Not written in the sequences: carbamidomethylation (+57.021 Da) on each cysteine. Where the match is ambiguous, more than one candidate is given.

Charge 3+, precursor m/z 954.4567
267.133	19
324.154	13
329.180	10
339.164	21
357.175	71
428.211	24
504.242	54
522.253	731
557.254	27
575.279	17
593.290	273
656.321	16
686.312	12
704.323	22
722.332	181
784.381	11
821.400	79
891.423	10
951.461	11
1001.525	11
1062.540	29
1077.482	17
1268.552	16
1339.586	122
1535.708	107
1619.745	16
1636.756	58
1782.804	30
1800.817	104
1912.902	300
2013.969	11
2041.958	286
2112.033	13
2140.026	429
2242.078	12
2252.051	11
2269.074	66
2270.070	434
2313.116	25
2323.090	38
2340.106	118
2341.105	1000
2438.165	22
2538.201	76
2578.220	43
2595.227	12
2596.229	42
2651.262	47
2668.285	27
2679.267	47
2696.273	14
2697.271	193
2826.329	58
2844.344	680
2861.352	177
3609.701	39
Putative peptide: HQITDTTNGHYAPVTYIQVEAPTGTF (99%)
Mods: none | Theoretical neutral mass: 2860.3668 Da | Mass error: -6.5 ppm | Explained intensity: 52% | Bonds covered: 14 of 25 | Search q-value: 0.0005 | From protein: Glutamyl endopeptidase (sspA, P0C1U8) | Organism: Staphylococcus aureus | Order not shown by the fragments: H1-Q2, I3-Y11, P13-V14, P22-T23
Assignments: y5 (522.253) | b19 (2140.026) | b17 (1912.902) | y6 (593.290) | y7 (722.332) | p (2861.352) | b12 (1339.586) | b21 (2340.106) | b14 (1535.708) | y8 (821.400) | b23 (2538.201) | int(QVE) (357.175) | b20 (2269.074) | b15 (1636.756) | y5-H2O (504.242) | b25-NH3 (2679.267) | b24-NH3 (2578.220) | y24 (2596.229) | b21-NH3 (2323.090) | b16-NH3 (1782.804) | y10 (1062.540) | a25 (2668.285) | int(QVEA) (428.211) | y7-H2O (704.323) | int(QVE-H2O) (339.164) | y2 (267.133) | y6-H2O (575.279) | b15-NH3 (1619.745) | b11 (1268.552) | b25 (2696.273) | y3 (324.154) | a19 (2112.033) | b24 (2595.227) | b20-NH3 (2252.051)

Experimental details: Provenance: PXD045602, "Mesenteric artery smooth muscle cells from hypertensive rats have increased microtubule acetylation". Taxonomy: Rattus norvegicus. Sample details: material: mesenteric artery; extract: anti-acetylated tubulin immunoprecipitation, trypsin and Glu-C digest. Proteins were digested with trypsin. Recorded on timsTOF Pro. Processing: isotope clusters collapsed and converted to charge 1; other peaks left as measured.